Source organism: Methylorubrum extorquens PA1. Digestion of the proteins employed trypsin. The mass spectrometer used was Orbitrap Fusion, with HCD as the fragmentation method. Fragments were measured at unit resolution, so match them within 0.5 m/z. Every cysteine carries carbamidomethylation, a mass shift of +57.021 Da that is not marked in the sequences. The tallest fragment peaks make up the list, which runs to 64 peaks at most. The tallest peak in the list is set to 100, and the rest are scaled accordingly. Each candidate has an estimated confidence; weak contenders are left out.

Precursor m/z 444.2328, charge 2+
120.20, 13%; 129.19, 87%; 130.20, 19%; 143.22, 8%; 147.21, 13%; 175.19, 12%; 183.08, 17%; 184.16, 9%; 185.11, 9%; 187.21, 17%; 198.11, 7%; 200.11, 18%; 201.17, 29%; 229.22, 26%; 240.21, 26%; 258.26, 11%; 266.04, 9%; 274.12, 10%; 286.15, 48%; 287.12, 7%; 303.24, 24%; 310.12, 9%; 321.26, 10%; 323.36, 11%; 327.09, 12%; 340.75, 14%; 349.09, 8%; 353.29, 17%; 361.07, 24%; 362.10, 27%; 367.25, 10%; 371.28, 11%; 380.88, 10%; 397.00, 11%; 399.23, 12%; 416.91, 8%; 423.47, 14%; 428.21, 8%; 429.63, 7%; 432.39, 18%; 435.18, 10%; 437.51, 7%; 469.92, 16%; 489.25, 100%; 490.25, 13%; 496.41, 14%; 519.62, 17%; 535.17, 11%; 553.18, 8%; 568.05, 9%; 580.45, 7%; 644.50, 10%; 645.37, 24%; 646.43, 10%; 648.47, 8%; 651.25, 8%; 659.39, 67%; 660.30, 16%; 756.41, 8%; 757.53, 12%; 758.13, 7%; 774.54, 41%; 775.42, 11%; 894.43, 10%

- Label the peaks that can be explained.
  175.19 (y(1)) | 201.17 (a(2)) | 229.22 (b(2)) | 258.26 (a(3)) | 286.15 (b(3)) | 303.24 (y(2)) | 399.23 (b(4)) | 432.39 (y(3)) | 435.18 (precursor-H2O^2) | 489.25 (y(4)) | 490.25 (y(4) M+1) | 659.39 (y(6)) | 660.30 (y(6) M+1) | 756.41 (y(7)-H2O) | 774.54 (y(7)) | 775.42 (y(7) M+1)

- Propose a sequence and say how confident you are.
  IDGLGEQR (0.99)